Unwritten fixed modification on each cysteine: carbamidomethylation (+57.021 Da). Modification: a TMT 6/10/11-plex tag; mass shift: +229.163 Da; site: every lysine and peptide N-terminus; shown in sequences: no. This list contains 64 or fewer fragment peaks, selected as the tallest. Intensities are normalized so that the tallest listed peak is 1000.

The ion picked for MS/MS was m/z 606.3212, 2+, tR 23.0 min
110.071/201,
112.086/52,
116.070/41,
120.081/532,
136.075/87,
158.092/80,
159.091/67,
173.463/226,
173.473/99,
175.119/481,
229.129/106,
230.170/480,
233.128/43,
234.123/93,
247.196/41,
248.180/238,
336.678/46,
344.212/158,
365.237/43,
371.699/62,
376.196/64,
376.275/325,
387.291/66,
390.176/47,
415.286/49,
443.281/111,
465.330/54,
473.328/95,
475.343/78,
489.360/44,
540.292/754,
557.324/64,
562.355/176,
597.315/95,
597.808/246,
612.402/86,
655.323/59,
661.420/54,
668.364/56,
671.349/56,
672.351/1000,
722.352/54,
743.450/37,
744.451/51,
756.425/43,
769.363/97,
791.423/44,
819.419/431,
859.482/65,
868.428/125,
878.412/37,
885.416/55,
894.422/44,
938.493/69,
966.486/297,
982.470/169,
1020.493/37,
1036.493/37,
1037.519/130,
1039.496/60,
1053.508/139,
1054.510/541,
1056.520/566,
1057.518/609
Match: NVNDFFAR, probability 99%
Elemental formula: C52[13C]4H83N14[15N]O15 | Calculated monoisotopic mass: 1210.6298 Da | Mass error: -1.6 ppm | Intensity explained: 53% | Bonds covered: 7 of 7 | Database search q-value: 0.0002 | Measured neutral mass: 1210.628 Da | Stretches of unproven order: none
Peak identities: b4 672.351 | y4 540.292 | Imm-F 120.081 | y1 175.119 | whole tag 230.170 | b5 819.419 | b6 966.486 | precursor-NH3 2+ 597.808 | b1 344.212 | b7 1037.519 | y7 868.428 | b2 443.281 | y2-NH3 229.129 | y6 769.363 | precursor-H2O 2+ 597.315 | y1-NH3 158.092 | a6 938.493 | y3-NH3 376.196 | b3 557.324 | y5 655.323 | Imm-R-NH3 112.086 | a2 415.286 | a5 791.423 | b7-NH3 1020.493

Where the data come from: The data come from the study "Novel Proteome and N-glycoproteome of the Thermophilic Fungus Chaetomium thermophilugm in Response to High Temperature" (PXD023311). In terms of species, the sample is from Thermochaetoides thermophila. Digested with trypsin. How were the spectra acquired? On Q Exactive Plus, using HCD.